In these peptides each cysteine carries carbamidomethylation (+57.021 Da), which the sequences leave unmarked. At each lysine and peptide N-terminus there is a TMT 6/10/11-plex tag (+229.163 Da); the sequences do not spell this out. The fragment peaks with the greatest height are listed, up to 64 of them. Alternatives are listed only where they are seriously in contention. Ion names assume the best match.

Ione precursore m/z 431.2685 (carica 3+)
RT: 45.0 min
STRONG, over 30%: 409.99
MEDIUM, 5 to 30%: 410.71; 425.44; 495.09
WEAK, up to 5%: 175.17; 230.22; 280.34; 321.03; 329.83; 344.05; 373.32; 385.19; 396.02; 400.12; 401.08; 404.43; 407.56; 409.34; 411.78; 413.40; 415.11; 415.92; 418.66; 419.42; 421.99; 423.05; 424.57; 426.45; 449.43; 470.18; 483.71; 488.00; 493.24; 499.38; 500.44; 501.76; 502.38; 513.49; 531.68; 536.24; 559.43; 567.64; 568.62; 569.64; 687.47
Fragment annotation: {"175.17": "y1 +R", "425.44": "prec-18^3+"}
Ranked matches:
* KVM(ox)VANR, 0.90
Modified residues: oxidation on M3 | Chemical formula: C50[13C]8H104N14[15N]2O14S | Precursor error: -0.9 ppm | Intensity explained: 4% | Observed mass: 1290.784 Da | Stretches of unproven order: K1-N6

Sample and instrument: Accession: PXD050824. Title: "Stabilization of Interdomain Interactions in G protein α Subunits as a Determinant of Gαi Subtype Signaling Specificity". The sample originates from Homo sapiens. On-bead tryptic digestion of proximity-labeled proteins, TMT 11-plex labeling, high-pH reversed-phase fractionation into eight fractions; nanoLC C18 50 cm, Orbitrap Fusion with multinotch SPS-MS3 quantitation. Protein digestion was performed with trypsin. Tandem mass spectra were obtained on Orbitrap Fusion by means of CID fragmentation. Fragment m/z values are accurate only to about 0.5.